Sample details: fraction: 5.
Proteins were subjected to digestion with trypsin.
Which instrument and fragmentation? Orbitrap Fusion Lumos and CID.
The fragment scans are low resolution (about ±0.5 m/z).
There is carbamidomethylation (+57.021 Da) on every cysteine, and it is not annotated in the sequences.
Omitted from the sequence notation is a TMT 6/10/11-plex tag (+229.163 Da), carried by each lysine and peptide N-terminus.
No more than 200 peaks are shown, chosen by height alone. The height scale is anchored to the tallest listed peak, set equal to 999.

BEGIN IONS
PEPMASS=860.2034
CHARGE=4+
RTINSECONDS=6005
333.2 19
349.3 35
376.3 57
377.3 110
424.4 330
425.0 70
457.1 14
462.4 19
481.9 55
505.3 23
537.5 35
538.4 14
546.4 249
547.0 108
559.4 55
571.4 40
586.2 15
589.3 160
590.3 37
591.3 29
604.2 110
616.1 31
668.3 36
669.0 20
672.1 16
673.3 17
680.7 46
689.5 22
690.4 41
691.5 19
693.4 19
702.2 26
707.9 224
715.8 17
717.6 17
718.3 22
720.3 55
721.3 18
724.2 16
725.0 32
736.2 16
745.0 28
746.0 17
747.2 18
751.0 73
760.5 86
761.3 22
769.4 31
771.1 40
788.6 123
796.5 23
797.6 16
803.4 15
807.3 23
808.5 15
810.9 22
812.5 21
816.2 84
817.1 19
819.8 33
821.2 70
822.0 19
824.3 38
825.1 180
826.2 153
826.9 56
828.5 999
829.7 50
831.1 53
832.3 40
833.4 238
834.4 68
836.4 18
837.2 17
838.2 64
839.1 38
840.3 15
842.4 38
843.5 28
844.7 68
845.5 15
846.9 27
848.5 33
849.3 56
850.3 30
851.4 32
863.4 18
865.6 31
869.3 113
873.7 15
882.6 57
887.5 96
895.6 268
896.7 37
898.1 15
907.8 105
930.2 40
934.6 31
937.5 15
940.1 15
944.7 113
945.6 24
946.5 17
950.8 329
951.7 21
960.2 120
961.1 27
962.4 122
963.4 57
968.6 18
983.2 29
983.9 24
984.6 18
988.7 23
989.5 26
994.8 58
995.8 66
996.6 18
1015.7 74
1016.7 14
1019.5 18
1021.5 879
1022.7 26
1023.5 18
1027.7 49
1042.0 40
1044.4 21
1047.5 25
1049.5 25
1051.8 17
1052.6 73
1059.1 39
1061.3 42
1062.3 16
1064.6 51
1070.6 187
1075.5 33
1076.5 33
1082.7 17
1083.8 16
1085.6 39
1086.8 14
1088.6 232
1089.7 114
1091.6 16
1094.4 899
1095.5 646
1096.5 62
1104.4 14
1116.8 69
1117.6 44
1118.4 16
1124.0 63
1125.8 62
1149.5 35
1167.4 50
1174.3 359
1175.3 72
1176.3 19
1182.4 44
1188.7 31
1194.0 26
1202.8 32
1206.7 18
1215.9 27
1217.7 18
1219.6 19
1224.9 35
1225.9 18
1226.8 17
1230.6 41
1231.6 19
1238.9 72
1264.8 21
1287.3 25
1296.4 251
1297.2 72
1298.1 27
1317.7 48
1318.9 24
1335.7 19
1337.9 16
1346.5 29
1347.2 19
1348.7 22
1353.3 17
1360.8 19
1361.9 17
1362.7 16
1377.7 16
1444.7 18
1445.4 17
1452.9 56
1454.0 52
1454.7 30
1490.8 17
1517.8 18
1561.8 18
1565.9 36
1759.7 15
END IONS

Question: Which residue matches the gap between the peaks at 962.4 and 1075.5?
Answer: Observed 113.1, residue mass 113.1, matched to leucine or isoleucine (L/I).

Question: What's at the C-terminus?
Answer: Residue: lysine (K).

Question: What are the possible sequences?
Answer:
#1 FPDEDEILEKDEALEDEDNKK	99%

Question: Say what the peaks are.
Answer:
y1 376.3
y3++ 424.4
y5++ 546.4
y6++ 604.2
y9++ 760.5
y10++ 825.1
y12+++ 707.9
y14+++ 788.6
y16+++ 869.3
y17+++ 907.8
y18+++ 950.8
b1 377.3
b3 589.3
b4 718.3
b5 833.4
b6 962.4
b7 1075.5
b11++ 895.6
b12++ 960.2
b16++ 1174.3
b18++ 1296.4
y10-H2O++ 816.2
a1 349.3
y4-H2O or y18-H2O+++ 944.7
y20+++ or b20+++ 1021.5
b3 isotope 590.3
b5 isotope 834.4
b6 isotope 963.4

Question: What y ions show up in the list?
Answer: y1, y3, y5, y6, y9, y10, y12, y14, y16, y17 and y18.